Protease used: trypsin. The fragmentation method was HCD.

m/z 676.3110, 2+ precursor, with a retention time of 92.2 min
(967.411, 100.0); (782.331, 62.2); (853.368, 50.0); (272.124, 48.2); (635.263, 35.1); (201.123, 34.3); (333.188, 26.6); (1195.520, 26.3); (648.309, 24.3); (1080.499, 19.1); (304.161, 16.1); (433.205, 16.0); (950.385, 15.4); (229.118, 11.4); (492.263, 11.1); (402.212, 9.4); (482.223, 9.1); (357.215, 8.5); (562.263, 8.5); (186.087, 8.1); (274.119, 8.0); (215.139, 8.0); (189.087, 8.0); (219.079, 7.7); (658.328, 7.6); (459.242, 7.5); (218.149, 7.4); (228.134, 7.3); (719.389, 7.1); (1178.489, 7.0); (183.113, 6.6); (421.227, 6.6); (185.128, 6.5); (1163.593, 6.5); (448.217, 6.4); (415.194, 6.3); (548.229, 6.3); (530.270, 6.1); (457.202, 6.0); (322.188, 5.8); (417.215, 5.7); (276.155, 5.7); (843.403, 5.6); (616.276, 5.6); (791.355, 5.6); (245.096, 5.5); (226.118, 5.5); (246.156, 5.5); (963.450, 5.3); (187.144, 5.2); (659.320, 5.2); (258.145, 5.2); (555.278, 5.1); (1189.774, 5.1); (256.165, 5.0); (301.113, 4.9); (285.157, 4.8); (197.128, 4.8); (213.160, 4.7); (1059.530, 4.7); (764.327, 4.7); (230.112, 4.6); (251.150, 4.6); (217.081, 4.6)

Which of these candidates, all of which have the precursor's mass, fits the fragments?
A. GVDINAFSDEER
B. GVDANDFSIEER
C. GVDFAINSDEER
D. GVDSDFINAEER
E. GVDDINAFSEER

GVDINAFSDEER, candidate A.

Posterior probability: 99%
Identified fragments: 967.411 is y8 | 782.331 is y6 | 853.368 is y7 | 272.124 is b3 | 635.263 is y5 | 201.123 is internal DI-28 | 1195.520 is y10 | 1080.499 is y9 | 304.161 is y2 | 433.205 is y3 | 950.385 is y8-17 | 229.118 is internal DI | 482.223 is b5-17 | 186.087 is internal NA | 228.134 is internal IN | 1178.489 is y10-17 | 415.194 is y3-18 | 548.229 is y4 | 764.327 is y6-18